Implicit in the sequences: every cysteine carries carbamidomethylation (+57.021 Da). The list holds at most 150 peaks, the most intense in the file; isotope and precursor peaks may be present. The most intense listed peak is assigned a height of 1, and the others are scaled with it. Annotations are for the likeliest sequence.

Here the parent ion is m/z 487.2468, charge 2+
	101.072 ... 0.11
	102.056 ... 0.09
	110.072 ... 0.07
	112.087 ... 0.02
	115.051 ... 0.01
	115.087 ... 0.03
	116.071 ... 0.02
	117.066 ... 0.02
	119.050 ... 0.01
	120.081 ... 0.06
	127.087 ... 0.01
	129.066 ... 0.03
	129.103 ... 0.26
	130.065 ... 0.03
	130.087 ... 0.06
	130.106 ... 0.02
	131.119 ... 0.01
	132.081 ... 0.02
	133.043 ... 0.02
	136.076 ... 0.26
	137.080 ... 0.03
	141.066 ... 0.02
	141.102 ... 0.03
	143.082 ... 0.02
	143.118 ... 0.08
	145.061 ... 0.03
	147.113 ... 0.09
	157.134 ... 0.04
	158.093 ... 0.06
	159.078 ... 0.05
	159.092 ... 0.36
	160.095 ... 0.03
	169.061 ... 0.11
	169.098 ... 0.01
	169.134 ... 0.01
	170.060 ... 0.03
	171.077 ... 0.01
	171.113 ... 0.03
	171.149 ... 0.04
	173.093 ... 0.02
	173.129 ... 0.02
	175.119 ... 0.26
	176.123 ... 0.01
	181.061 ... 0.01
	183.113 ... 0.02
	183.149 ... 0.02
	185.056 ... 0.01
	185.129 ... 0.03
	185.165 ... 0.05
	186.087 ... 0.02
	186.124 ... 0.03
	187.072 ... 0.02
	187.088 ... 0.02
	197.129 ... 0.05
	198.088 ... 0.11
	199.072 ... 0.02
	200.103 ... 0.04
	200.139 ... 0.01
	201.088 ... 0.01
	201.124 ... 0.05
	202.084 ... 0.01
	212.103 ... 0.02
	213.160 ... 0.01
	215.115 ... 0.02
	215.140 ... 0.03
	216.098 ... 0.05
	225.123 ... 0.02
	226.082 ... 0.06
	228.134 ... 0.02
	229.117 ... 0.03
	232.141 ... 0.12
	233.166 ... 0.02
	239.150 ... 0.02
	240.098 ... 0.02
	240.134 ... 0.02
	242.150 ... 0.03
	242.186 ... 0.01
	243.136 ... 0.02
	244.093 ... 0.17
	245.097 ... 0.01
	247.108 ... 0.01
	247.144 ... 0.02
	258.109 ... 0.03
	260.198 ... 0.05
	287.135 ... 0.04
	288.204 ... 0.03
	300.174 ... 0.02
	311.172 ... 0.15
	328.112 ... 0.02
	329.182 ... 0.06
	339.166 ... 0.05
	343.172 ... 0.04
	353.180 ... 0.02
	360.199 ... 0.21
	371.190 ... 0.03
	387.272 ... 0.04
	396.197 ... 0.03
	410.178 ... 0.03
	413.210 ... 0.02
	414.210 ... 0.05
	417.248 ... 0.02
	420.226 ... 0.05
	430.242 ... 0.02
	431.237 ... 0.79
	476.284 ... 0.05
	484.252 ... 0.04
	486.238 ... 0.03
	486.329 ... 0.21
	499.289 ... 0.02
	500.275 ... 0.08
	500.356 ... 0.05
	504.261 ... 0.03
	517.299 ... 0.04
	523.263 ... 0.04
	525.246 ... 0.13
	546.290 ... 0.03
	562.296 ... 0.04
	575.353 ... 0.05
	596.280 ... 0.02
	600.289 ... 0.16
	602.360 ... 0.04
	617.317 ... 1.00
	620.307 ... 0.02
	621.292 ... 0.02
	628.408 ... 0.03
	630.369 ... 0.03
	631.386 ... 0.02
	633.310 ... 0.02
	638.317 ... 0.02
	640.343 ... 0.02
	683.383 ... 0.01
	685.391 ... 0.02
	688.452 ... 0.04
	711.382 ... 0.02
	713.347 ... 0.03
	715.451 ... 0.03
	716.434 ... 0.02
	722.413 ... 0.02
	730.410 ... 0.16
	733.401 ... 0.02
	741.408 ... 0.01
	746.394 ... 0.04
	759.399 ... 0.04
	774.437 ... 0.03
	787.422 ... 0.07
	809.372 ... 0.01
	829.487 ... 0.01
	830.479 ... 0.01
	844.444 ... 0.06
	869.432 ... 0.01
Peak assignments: y1 (175.12), y2 (232.14), y3 (360.20), y4 (431.24), y5 (617.32), y7 (787.42), y8 (844.44), b2 (187.07), b3 (244.09), y1-NH3 (158.09), y2-NH3 (215.12), y3-NH3 (343.17), y4-NH3 (414.21), y5-NH3 (600.29), b2-H2O (169.06), b3-H2O (226.08), b4-H2O (339.17), b5-H2O (525.25), b6-H2O (596.28), a1 (102.06), a2 (159.08), a3 (216.10), int(GG) (115.05), int(GL-CO) (143.12), int(GL) (171.11), int(QG) (186.09), int(AQ) (200.10), int(GGL) (228.13), int(LW) (300.17), imm Q (101.07), imm R-NH3 (112.09), imm W (159.09), imm W iso1 (160.10), y1 iso1 (176.12), b3 iso1 (245.10)
Hits: {"EGGLWAQGR": "99%"}
Precursor error: +1.4 ppm; Share of listed intensity explained: 51%; Bonds covered: 8 of 8; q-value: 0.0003; Protein match: Uncharacterized protein (Tb06.4M18.340, Q584U7); Taxon: Trypanosoma brucei; Measured neutral mass: 972.479 Da; Stretches of unproven order: none

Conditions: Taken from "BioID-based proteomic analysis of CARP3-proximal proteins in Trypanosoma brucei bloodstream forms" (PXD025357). The material is from Trypanosoma brucei. Sample conditions: material: cells; time: bloodstream form. Proteolytic enzyme: trypsin. MS used: Q Exactive. Fragment m/z values are singly charged equivalents where a charge could be assigned, and as recorded otherwise.